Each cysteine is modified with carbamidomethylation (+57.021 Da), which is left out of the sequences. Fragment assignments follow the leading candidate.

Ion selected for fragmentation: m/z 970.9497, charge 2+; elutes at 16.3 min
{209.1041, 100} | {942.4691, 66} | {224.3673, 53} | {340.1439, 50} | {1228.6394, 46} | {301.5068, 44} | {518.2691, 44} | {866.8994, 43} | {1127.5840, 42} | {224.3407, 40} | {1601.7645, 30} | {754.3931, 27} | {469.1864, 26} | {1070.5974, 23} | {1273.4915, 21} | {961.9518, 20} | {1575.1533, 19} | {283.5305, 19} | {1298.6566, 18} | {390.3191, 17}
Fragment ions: 518.2691 [y6+], 754.3931 [y8+], 942.4691 [y10+], 1127.5840 [y12+], 1228.6394 [y13+], 1601.7645 [y16+], 866.8994 [y17++], 209.1041 [b2+], 340.1439 [b3+], 469.1864 [b4+], 961.9518 [parent-H2O++]
Match: AHMEEDTGKSTHVGGATGR 0.90
PTMs: none
Calculated mass: 1939.8806 Da
Precursor mass error: +2.2 ppm
Explained intensity: 66%
Cleavages seen: 8 of 18
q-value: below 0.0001

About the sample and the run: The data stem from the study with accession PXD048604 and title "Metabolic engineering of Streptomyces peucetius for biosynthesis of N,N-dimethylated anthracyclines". Species of origin: Streptomyces peucetius subsp. caesius. enzyme=trypsin. The fragmentation method was HCD, and the measurements were made on Q Exactive HF.